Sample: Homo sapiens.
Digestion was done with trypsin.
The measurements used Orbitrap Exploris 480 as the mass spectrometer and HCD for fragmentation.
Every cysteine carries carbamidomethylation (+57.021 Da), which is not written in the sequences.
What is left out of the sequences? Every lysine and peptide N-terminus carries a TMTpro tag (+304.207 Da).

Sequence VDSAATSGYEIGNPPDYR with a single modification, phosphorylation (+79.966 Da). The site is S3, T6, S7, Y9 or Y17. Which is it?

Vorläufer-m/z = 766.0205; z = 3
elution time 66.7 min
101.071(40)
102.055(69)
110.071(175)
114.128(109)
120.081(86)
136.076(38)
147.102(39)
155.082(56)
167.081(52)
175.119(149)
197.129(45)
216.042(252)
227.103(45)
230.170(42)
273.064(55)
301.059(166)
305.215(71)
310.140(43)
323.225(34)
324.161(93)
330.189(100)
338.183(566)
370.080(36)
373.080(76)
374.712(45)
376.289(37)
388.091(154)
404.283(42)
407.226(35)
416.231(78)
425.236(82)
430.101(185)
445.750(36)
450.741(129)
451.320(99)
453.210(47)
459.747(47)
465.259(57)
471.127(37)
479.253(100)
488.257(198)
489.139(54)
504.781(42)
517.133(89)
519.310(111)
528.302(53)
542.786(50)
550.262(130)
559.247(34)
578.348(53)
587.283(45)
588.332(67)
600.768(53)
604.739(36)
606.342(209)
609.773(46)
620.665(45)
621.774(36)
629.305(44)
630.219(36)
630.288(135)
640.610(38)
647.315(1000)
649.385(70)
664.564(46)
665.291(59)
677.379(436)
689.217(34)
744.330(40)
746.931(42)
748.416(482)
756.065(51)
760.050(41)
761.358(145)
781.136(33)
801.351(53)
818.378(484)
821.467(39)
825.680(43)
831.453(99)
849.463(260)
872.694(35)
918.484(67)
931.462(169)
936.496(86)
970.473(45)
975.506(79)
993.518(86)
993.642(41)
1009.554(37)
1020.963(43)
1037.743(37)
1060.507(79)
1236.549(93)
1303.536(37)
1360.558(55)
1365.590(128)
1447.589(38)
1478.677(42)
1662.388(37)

The site turns out to be Y9: VDSAATSGY[Phospho]EIGNPPDYR. Supporting ion data: b7 at 936.496, b8 at 993.518 and y11 at 1360.558. Fit: Y9, not S7. Checked against b6 at 849.463, b7 at 936.496 and b8 at 993.518: Y9 fits, no fit for T6. The assignment to Y9 agrees with b4 at 677.379, b5 at 748.416 and b6 at 849.463, while the assignment to S3 does not.

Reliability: 99%
Annotated peaks: 175.12: y1; 338.18: y2; 453.21: y3; 550.26: y4; 647.32: y5; 324.16: y5++; 761.36: y6; 818.38: y7; 931.46: y8; 1060.51: y9; 1303.54: y10; 1360.56: y11; 1447.59: y12; 404.28: b1; 519.31: b2; 606.34: b3; 677.38: b4; 748.42: b5; 849.46: b6; 936.50: b7; 993.52: b8; 1236.55: b9; 1365.59: b10; 1478.68: b11; 629.31: y5-H2O; 630.29: y5-NH3; 744.33: y6-NH3; 801.35: y7-NH3; 588.33: b3-H2O; 831.45: b6-H2O; 918.48: b7-H2O; 975.51: b8-H2O; 376.29: a1; 578.35: a3; 649.39: a4; 821.47: a6; 273.06: int GY[Phospho]-CO; 301.06: int GY[Phospho]; 310.14: int PPD; 370.08: int SGY[Phospho]-H2O; 373.08: int Y[Phospho]E; 388.09: int SGY[Phospho]; 430.10: int GY[Phospho]E; 489.14: int TSGY[Phospho]; 517.13: int SGY[Phospho]E; 102.06: immonium E; 136.08: immonium Y; 216.04: immonium Y(ph); 305.22: tag ion